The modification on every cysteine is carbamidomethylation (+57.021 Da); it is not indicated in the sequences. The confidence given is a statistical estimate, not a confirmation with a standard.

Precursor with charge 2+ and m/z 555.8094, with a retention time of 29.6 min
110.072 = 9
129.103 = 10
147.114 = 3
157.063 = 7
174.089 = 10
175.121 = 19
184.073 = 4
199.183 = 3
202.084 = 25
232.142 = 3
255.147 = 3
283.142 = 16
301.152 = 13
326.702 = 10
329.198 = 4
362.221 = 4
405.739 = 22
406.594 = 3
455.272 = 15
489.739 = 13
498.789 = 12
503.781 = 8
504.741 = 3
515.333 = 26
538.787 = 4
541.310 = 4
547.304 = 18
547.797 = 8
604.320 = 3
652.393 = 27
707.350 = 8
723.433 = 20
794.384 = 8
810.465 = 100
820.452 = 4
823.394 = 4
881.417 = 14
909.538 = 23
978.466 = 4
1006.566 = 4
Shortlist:
  NSVSAHNLLR (prob. 99%)
Modified residues: none
Molecular formula: C46H79N17O15
Calculated monoisotopic mass: 1109.5942 Da
Backbone bonds with an ion: 7 of 9
Source protein: Spermatogenesis-associated protein 20 (SPATA20, Q8TB22)
Location: 646-655
Protein's organism: Homo sapiens
Peak annotations: {"110.072": "immonium H", "174.089": "a2", "175.121": "y1", "184.073": "b2-18", "202.084": "b2", "283.142": "b3-18", "301.152": "b3", "326.702": "y5^2", "362.221": "y6^2", "405.739": "y7^2", "455.272": "y8^2", "498.789": "y9^2", "515.333": "y4", "547.304": "precursor-17^2", "652.393": "y5", "723.433": "y6", "810.465": "y7", "909.538": "y8"}

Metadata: The sample originates from Homo sapiens. Ions fragmented via HCD.